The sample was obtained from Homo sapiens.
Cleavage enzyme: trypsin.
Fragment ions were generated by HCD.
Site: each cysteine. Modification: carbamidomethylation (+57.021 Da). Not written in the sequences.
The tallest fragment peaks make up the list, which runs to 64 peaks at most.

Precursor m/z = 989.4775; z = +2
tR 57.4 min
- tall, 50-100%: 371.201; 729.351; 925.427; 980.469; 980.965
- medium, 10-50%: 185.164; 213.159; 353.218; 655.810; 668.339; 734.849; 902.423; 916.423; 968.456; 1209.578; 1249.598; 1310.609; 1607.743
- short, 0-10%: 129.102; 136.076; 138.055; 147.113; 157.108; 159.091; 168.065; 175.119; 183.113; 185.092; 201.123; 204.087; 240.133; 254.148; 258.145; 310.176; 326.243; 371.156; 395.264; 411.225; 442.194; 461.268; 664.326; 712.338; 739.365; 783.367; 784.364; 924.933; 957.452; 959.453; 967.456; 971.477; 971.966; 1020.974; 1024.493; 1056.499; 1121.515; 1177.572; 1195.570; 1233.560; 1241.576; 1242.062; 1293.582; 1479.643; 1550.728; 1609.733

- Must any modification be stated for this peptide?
  Modifications to report: none.

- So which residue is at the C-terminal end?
  Lysine (K).

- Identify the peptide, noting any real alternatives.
  RVDGSVDFYRDWATYK, probability 0.99

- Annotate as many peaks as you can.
  129.102,y1-18
136.076,imm(Y)
147.113,y1
159.091,imm(W)
310.176,y2
371.201,b3
411.225,y3
655.810,b11^2
668.339,y5
729.351,b7
783.367,y6
784.364,b13^2
902.423,y15-18^2
916.423,b15^2
980.469,parent-18^2
980.965,parent-17^2
1177.572,b10-18
1249.598,y9
1293.582,b11-17
1310.609,b11
1550.728,y12
1607.743,y13